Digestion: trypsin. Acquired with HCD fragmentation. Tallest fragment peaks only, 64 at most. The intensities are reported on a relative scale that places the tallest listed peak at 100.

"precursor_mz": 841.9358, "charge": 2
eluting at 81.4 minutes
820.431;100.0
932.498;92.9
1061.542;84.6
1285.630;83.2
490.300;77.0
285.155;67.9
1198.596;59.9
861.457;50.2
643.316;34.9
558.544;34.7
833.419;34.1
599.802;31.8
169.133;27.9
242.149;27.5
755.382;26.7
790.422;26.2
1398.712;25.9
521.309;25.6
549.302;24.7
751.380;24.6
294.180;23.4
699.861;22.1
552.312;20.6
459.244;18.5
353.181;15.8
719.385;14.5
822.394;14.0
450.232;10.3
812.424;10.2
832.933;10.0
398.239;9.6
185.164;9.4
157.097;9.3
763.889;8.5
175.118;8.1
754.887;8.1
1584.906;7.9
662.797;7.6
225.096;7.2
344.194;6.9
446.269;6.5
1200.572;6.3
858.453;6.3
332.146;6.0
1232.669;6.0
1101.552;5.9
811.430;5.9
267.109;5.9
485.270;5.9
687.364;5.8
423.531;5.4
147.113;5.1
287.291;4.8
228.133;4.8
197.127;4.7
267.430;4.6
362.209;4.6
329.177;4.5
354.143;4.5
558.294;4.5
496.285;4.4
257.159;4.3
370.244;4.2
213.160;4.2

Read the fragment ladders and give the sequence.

With m/z 841.9358 and charge 2+, the precursor has a neutral mass of 1681.857 Da.

The y series goes from the C-terminus, and its starting value is water plus a proton (19.018):
y1 175.118: +156.100 = R
y? 446.269: +271.151 = an unresolved gap
y? 719.385: +273.116 = a mass that would fit C(+57.02) + L/I, or S + W
y? 790.422: +71.037 = A
y? 861.457: +71.035 = A
y? 932.498: +71.041 = A
y? 1061.542: +129.044 = E
y? 1198.596: +137.054 = H
y? 1285.630: +87.034 = S
y? 1398.712: +113.082 = L/I
Gap from the last y ion to MH+: 284.15 = a mass that would fit Q + R

The b-ion series, read from the N-terminus, with a start of 1.007 (one proton):
b? 157.097: +156.090 = a mass that would fit R, or G + V
b? 285.155: +128.058 = Q
b? 398.239: +113.084 = L/I
b? 485.270: +87.031 = S

Partial sequence: [gap 156.090]QLSHEAAA[gap 273.116][gap 271.151]R. Any L could be I.

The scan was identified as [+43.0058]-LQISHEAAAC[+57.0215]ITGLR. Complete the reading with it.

The gap of 156.090 is [+43.0058]-L, calculated 156.090.
The gap of 273.116 is C[+57.0215]I, calculated 273.115.
The gap of 271.151 is TGL, calculated 271.153.
Total: 1681.857 Da calculated, 1681.857 Da from the precursor.

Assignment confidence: confident
Fragment annotation: y1 = 175.118, y4 = 446.269, y6 = 719.385, y7 = 790.422, y8 = 861.457, y9 = 932.498, y10 = 1061.542, y11 = 1198.596, y11^2 = 599.802, y12 = 1285.630, y12^2 = 643.316, y13 = 1398.712, y13^2 = 699.861, y14^2 = 763.889, b1 = 157.097, b2 = 285.155, b3 = 398.239, b4 = 485.270, y14-NH3^2 = 755.382, a2 = 257.159, a3 = 370.244, parent-H2O^2 = 832.933, parent-NH3^2 = 833.419, int. SH = 225.096, int. QI = 242.149, int. HE = 267.109